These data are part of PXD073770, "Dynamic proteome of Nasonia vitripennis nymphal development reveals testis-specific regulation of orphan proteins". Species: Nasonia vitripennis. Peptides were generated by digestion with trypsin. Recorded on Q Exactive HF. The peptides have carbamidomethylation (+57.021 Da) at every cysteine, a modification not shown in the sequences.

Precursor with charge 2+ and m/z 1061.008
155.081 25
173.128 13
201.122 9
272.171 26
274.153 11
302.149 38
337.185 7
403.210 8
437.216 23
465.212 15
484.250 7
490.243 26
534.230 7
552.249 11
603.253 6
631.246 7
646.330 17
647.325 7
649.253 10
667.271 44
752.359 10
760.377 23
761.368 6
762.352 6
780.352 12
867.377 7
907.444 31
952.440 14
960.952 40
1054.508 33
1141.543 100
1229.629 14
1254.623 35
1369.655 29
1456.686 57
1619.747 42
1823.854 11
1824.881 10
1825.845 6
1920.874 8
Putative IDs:
1) SLPGFYSDISFFNGVSMPR (99%)
Elemental formula: C98H141N23O28S
Monoisotopic mass: 2120.0037 Da
Intensity explained: 84%
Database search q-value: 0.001
Neutral mass: 2120.001 Da
Termini: one end was not made by the enzyme
Residues the ladder does not order: S1-L2, G4-F5, G14-V15, P18-R19
Annotation: int. PG 155.081; a2 173.128; b2 201.122; y2 272.171; int. PGF 302.149; b4-H2O 337.185; y3 403.210; int. PGFY 465.212; b5-H2O 484.250; y4 490.243; y6 646.330; b6-H2O 647.325; int. PGFYSD 667.271; b7 752.359; y7 760.377; b8 867.377; y8 907.444; y17-NH3++ 952.440; y17++ 960.952; y9 1054.508; y10 1141.543; y11 1254.623; y12 1369.655; y13 1456.686; y14 1619.747; y16 1823.854; y17 1920.874